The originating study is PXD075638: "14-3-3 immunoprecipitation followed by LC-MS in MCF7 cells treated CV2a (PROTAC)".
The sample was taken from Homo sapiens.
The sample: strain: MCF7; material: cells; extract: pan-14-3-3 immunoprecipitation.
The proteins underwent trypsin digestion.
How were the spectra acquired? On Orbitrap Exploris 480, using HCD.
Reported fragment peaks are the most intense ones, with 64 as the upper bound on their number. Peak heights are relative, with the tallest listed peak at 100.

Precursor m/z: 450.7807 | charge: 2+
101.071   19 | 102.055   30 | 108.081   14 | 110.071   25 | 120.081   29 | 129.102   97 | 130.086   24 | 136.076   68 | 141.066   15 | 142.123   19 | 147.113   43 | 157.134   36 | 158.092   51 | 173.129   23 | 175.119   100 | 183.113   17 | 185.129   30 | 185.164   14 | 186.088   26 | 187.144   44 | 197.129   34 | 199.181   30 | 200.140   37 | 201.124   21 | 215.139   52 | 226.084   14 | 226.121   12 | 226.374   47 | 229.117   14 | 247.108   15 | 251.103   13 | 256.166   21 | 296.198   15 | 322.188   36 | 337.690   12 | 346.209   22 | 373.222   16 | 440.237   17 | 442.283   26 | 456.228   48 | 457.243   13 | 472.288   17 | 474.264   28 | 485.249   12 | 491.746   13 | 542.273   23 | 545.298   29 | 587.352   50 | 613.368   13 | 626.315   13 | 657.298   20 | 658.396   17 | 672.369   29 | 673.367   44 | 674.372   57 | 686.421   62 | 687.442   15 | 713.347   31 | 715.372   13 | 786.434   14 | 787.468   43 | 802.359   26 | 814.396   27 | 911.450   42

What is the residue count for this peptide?
Peptide length = 8 residues.

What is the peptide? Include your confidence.
LTVLQAQK (confidence 99%)

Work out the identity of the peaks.
101.071 immonium Q, 129.102 y1-18, 130.086 y1-17, 147.113 y1, 187.144 a2, 197.129 b2-18, 215.139 b2, 296.198 b3-18, 346.209 y3, 457.243 y4-17, 474.264 y4, 587.352 y5, 686.421 y6, 787.468 y7
Probably co-isolated: NAALAPTSWHQR, 3+, precursor 451.23. Ions: 175.119 y1, 186.088 b2, 440.237 y3, 626.315 y4, 713.347 y5, 814.396 y6, 911.450 y7